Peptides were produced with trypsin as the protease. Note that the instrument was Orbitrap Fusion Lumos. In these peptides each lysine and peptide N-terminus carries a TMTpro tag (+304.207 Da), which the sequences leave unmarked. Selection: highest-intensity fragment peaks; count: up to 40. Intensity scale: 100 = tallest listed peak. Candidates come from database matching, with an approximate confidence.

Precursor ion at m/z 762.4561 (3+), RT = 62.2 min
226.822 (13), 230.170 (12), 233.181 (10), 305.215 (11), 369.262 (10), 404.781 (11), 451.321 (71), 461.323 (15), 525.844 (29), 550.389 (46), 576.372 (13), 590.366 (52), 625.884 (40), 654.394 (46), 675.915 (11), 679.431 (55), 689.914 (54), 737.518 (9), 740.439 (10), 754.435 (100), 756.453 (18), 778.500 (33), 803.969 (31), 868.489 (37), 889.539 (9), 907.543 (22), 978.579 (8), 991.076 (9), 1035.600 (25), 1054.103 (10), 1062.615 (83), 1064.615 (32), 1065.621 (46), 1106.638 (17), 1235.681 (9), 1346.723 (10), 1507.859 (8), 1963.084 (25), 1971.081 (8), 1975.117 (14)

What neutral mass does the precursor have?
Taking the proton mass 1.00728 off the m/z and then multiplying by 3 gives 2284.346 Da.

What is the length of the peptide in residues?
Residues: 13.

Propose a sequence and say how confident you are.
KALEEAGAEVEVK
Posterior probability: 99%

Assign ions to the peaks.
ion	m/z
y1	451.32
y2	550.39
y3	679.43
y4	778.50
y5	907.54
y6	978.58
y7	1035.60
y8	1106.64
y9	1235.68
b1	737.52
b1++	369.26
b2++	404.78
b3++	461.32
b4++	525.84
b5++	590.37
b6++	625.88
b7++	654.39
b8++	689.91
b9	1507.86
b9++	754.44
b10++	803.97
b11++	868.49
y5-H2O	889.54
y10-H2O	1346.72
parent-H2O+++	756.45
intact tag	305.22

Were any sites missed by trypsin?
It contains 1, located after K1.

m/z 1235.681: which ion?
Identity of m/z 1235.681: y9 - the last 9 residues (EAGAEVEVK), charge 1+.

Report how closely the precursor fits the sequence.
Expected m/z 762.4559; deviation +0.2 ppm.